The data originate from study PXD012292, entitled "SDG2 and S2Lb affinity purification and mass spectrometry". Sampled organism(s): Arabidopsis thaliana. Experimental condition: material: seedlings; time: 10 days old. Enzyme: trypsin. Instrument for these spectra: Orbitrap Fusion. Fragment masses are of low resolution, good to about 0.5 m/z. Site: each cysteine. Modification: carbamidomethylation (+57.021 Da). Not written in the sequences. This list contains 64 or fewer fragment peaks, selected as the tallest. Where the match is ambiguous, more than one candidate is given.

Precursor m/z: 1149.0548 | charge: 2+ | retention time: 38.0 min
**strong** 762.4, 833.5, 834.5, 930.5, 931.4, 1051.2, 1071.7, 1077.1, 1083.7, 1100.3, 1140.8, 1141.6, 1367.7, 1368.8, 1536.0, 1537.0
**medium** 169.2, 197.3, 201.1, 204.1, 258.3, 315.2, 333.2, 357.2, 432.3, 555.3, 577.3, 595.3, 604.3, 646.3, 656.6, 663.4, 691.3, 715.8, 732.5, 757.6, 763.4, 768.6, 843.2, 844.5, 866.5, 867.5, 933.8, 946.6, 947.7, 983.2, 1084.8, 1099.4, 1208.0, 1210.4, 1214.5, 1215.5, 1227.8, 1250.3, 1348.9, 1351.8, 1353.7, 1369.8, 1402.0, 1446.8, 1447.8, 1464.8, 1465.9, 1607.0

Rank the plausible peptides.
{"VPCGYNAPQQVHITQGDVEGK": "99%"}

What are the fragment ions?
169.2: a2+
197.3: b2+
204.1: y2+
315.2: y3-H2O+
333.2: y3+
357.2: b3+
432.3: y4+
577.3: b5+
604.3: y6+
663.4: a6+
691.3: b6+
732.5: y7+
762.4: b7+
763.4: b7+ 13C
768.6: y14++
833.5: y8+
834.5: y8+ 13C
933.8: b17++ or y17-H2O++
946.6: y9+
983.2: b18++
1051.2: y19++
1083.7: y10+
1084.8: y10+ 13C
1099.4: y20++
1214.5: b11+
1215.5: b11+ 13C
1351.8: b12+
1446.8: b13-H2O+
1464.8: b13+
1536.0: y14+
1607.0: y15+

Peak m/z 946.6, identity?
m/z 946.6 is identified as y9+, representing the last 9 residues (ITQGDVEGK), charge 1+.

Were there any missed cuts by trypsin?
No, none.

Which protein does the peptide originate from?
Purple acid phosphatase 10 (PAP10, Q9SIV9), residues 52 to 72 (not unique: other genes encoding it, 1).